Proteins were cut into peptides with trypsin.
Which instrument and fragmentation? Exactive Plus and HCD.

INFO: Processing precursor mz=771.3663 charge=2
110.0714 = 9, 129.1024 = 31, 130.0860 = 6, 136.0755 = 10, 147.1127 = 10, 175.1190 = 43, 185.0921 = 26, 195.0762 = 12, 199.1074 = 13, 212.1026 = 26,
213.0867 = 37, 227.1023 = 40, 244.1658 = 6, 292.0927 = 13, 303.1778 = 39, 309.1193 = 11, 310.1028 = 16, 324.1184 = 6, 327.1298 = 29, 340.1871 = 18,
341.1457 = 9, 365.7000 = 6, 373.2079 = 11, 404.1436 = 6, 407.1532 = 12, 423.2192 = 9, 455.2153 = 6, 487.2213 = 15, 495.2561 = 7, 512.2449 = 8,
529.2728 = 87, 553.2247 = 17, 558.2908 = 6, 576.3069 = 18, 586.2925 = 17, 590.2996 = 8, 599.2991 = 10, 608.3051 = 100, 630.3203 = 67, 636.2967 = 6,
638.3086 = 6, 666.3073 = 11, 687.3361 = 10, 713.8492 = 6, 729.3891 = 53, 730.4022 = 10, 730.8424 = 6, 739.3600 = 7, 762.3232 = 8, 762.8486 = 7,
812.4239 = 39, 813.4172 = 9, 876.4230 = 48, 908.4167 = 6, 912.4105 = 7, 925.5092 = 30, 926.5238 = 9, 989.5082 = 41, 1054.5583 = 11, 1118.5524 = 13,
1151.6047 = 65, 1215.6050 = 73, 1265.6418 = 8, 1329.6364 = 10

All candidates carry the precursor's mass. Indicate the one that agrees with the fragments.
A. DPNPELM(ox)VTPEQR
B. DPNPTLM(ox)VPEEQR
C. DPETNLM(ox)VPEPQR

Choice A (DPNPELM(ox)VTPEQR). Matches among the b and y ions: 18 for A, 10 for B and 6 for C.

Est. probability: 0.99
Fragment ions: y1 at 175.12, y2 at 303.18, y4 at 529.27, y5 at 630.32, y6 at 729.39, y7 at 876.42, y8 at 989.51, y8++ at 495.26, y9 at 1118.55, y10 at 1215.61, y10++ at 608.31, y11 at 1329.64, y12++ at 713.85, b2 at 213.09, b3 at 327.13, b5 at 553.22, b6 at 666.31, b8 at 912.41, y4-NH3 at 512.24, y7-CH4SO at 812.42, y8-CH4SO at 925.51, y9-CH4SO at 1054.56, y10-CH4SO at 1151.60, y10-CH4SO++ at 576.31, y10-H2O++ at 599.30, y11-CH4SO at 1265.64, b2-H2O at 195.08, b3-H2O at 309.12, b3-NH3 at 310.10, b4-NH3 at 407.15, a2 at 185.09, precursor-NH3++ at 762.85, int. TP at 199.11, int. PN at 212.10, int. PE at 227.10, int. PEL at 340.19, int. NPE at 341.15, int. PELM(ox) at 487.22, int. PELM(ox)V at 586.29, int. PELM(ox)VT at 687.34